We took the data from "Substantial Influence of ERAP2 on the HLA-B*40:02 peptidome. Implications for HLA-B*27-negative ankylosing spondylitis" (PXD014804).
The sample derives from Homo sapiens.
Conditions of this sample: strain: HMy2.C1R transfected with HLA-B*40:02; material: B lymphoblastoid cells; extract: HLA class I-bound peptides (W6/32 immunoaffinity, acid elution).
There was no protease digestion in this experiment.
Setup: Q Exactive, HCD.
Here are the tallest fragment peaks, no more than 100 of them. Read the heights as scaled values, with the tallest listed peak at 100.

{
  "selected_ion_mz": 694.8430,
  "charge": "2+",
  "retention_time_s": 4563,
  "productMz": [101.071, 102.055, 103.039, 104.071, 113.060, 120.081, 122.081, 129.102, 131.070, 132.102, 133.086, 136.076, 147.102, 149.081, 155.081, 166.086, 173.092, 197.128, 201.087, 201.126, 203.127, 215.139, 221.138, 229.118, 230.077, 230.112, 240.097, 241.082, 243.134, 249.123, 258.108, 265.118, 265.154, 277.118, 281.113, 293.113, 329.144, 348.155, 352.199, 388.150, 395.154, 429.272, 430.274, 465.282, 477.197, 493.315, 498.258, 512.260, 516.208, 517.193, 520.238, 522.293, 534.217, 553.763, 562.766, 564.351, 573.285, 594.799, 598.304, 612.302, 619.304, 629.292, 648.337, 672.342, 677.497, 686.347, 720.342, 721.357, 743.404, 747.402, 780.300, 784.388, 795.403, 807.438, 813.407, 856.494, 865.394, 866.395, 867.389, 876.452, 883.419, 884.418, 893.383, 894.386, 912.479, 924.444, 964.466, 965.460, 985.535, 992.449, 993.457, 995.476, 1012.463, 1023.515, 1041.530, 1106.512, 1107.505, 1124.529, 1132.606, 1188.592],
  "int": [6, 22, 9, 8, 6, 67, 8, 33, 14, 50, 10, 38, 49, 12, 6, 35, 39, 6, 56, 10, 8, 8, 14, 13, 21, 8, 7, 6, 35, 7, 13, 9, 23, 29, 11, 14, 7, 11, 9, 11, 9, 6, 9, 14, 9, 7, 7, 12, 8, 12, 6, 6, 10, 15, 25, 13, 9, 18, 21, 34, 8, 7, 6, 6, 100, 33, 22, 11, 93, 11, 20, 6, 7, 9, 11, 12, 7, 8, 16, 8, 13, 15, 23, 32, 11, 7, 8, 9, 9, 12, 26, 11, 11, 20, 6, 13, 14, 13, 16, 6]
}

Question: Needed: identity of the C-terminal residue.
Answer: It is phenylalanine (F).

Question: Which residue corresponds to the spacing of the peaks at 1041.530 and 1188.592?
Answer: Measured gap 147.062 versus residue mass 147.068: a match to phenylalanine (F).

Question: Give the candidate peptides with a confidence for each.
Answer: AEFEKDFKEVF
Est. probability: 0.99
Other possibilities: none found

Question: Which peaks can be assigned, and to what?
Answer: 120.081 [imm. F]; 201.087 [b2]; 173.092 [a2]; 166.086 [y1]; 612.302 [b10(2+)]; 562.766 [b9(2+)]; 265.154 [y2]; 102.055 [imm. E]; 1023.515 [y8-18]; 594.799 [y9(2+)]; 867.389 [b7]; 553.763 [b9-18(2+)]; 1107.505 [b9-17]; 1124.529 [b9]; 1106.512 [b9-18]; 512.260 [y8-18(2+)]; 912.479 [y7]; 348.155 [b3]; 995.476 [b8]; 477.197 [b4]; 520.238 [int. FEKD]; 522.293 [y4]; 1188.592 [y9]; 784.388 [y6]; 1041.530 [y8]